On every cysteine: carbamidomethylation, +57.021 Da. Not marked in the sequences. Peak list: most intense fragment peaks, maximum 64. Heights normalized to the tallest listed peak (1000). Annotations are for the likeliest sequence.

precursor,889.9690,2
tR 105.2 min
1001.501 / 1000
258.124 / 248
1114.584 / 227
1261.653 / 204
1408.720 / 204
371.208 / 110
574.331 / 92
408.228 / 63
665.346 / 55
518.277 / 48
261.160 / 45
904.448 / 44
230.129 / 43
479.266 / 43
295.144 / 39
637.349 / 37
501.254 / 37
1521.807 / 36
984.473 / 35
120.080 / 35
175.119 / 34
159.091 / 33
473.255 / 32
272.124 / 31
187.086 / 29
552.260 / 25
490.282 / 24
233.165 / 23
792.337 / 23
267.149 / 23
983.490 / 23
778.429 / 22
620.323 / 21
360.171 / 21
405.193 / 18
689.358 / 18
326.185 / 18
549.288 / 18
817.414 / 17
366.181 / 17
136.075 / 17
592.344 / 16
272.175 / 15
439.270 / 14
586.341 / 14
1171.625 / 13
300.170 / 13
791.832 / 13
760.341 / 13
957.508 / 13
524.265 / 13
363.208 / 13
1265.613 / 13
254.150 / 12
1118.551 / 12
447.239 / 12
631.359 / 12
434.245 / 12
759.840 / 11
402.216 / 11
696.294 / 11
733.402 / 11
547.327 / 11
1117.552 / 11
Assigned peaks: {"y(9)": 1001.501, "b(2)": 258.124, "y(10)": 1114.584, "y(11)": 1261.653, "y(12)": 1408.720, "b(3)": 371.208, "y(5)": 574.331, "internal-IFF": 408.228, "b(5)": 665.346, "b(4)": 518.277, "internal-IF": 261.160, "y(8)": 904.448, "a(2)": 230.129, "internal-FF": 295.144, "a(5)": 637.349, "y(9)^2": 501.254, "y(13)": 1521.807, "y(9)-NH3": 984.473, "imm F": 120.080, "y(1)": 175.119, "imm W": 159.091, "a(4)": 490.282, "internal-IF-CO": 233.165, "internal-FF-CO": 267.149, "y(9)-H2O": 983.490, "b(6)": 778.429, "y(6)": 689.358, "y(10)-NH3^2": 549.288, "y(7)": 817.414, "internal-WI-CO": 272.175, "internal-WI": 300.170, "internal-WIF": 447.239}
Putative IDs:
- AWIFFLPSQDANTIR | very high
PTMs: none
Molecular formula: C84H123N21O22
Calculated monoisotopic mass: 1777.9152 Da
Share of listed intensity explained: 84%
Backbone bonds with an ion: 10 of 14
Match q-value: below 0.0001
Source protein: Tsp1 domain TSP12 (Precursor),related protein (TGME49_279420, S8G720)
Residues: 837-851
Organism: Toxoplasma gondii
Stretches of unproven order: A1-W2, A11-I14

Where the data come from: Source species: Toxoplasma gondii ME49. Recorded for this sample: strain: ME49; extract: in-gel tryptic digest. Protein digestion was performed with trypsin. Acquisition was done on Orbitrap Eclipse.